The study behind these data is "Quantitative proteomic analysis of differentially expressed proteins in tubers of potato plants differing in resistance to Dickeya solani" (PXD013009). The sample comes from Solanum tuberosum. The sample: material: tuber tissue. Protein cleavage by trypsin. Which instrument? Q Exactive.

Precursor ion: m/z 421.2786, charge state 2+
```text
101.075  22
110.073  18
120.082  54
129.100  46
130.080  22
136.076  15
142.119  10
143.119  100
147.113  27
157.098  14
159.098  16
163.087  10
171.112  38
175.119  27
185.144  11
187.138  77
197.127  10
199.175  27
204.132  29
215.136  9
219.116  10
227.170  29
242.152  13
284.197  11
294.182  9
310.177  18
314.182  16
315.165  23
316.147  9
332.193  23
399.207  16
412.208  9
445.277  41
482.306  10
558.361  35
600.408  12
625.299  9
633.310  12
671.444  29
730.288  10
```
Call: AVILLQGK, 0.98
Backbone bonds with an ion: 6 of 7; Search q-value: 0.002; Neutral mass: 840.543 Da
Annotated peaks:
ion	m/z
a2	143.119
y1	147.113
b2	171.112
y2	204.132
b3	284.197
y3-H2O	314.182
y3-NH3	315.165
y3	332.193
y4	445.277
y5	558.361
y6	671.444